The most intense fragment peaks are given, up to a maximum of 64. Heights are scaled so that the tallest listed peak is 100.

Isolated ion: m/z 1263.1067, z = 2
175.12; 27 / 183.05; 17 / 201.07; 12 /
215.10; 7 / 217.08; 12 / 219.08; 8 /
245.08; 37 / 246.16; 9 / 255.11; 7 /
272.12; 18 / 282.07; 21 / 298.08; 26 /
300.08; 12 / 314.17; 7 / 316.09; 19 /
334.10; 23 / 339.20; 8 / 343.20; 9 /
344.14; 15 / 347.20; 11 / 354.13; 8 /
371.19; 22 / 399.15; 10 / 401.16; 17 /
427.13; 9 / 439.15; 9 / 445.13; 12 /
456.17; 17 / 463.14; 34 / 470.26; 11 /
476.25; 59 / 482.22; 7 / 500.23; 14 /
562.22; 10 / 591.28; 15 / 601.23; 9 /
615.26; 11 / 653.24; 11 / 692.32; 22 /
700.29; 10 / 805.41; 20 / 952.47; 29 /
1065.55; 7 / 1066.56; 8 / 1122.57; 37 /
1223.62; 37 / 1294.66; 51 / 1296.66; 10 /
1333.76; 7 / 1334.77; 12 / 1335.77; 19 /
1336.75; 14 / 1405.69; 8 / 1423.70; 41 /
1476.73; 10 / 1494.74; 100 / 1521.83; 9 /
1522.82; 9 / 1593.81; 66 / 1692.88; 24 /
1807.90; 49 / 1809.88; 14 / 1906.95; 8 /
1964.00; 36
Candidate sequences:
  W[Dioxidation]DEVGVDVVAEATGLFLTDETAR (0.90)
PTMs: dioxidation on W1
Calculated mass: 2524.1969 Da
Precursor mass error: +0.8 ppm
Intensity explained: 74%
Species: Escherichia coli
Neutral mass: 2524.199 Da
Stretches of unproven order: W1-D2, G5-V6
What each peak is:
175.12  y1
215.10  internal VD
217.08  internal TD
245.08  internal DE
246.16  y2
272.12  internal GVD
314.17  internal VDV
316.09  b2-H2O
334.10  b2
343.20  internal ATGL
344.14  internal DEV
347.20  y3
371.19  internal VGVD
401.16  internal DEVG
445.13  b3-H2O
463.14  b3
476.25  y4
562.22  b4
591.28  y5
601.23  b5-H2O
692.32  y6
700.29  b6-H2O
805.41  y7
952.47  y8
1065.55  y9
1066.56  y9 iso1
1122.57  y10
1223.62  y11
1294.66  y12
1405.69  y13-H2O
1423.70  y13
1476.73  y14-H2O
1494.74  y14
1593.81  y15
1692.88  y16
1807.90  y17
1964.00  y19

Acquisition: Sample: Escherichia coli. Digestion: trypsin. The peptide ions were fragmented by HCD; the mass spectrometer was Q Exactive.